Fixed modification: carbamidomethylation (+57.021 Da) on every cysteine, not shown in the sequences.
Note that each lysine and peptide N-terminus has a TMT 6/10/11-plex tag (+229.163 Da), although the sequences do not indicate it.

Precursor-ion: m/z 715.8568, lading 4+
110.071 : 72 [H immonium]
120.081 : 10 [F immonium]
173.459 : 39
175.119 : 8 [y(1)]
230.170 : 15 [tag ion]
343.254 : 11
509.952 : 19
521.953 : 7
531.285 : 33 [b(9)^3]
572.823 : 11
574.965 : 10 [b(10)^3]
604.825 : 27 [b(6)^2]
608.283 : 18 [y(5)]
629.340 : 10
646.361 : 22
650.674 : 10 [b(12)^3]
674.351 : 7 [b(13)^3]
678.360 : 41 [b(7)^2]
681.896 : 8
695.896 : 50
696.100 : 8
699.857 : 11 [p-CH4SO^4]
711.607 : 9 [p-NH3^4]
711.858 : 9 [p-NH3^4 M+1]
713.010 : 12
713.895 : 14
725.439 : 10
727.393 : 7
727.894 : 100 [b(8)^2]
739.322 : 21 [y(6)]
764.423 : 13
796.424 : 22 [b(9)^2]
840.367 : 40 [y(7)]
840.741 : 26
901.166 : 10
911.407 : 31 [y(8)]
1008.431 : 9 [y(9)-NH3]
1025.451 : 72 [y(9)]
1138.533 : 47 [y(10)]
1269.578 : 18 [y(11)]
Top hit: M[+15.9949]MDKVEFVHMLNATMCATTR
Confidence: low, 60%
Also possible: MM[+15.9949]DKVEFVHMLNATMCATTR - low, 40%
Protein match: Serine--tRNA ligase, cytoplasmic (SARS1, P49591); Position in protein: 416-435; Protein's organism: Homo sapiens; Measured neutral mass: 2859.398 Da

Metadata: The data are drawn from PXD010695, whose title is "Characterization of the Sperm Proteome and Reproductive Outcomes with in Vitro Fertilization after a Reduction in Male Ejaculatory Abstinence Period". Sample origin: Homo sapiens. Conditions of this sample: material: sperm from semen; clinical group: normal. Enzymatic digestion was performed using trypsin. Peptides were fragmented with HCD and the spectra were recorded on Orbitrap Fusion.